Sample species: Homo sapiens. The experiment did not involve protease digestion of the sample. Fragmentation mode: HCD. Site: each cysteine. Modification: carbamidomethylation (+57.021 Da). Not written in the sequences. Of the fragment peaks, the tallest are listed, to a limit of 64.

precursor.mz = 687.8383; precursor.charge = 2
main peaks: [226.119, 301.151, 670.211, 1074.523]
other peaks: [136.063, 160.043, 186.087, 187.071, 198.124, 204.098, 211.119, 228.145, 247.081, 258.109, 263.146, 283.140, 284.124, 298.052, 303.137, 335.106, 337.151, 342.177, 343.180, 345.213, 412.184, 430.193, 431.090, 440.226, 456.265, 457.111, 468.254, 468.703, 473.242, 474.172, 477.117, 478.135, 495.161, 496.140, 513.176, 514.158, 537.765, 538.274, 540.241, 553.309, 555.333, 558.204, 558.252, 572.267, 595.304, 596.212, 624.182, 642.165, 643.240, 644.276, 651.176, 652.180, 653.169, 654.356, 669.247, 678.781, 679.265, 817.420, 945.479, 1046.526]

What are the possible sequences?
ARPDITYQEPQG
ID confidence: 0.99

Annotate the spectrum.
- 186.087: y2-H2O
- 187.071: y2-NH3
- 198.124: int(PQ-CO)
- 204.098: y2
- 211.119: b2-NH3
- 226.119: int(PQ)
- 228.145: b2
- 258.109: int(QE)
- 283.140: y3-H2O
- 284.124: y3-NH3
- 301.151: y3
- 412.184: y4-H2O
- 430.193: y4
- 440.226: b4
- 473.242: b8^2
- 537.765: b9^2
- 540.241: y5-H2O
- 553.309: b5
- 558.252: y5
- 654.356: b6
- 817.420: b7
- 945.479: b8
- 1046.526: a9
- 1074.523: b9

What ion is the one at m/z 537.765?
The ion at m/z 537.765 is b9^2, corresponding to the first 9 residues (ARPDITYQE), charge 2+.

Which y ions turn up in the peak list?
y2, y3, y4 and y5.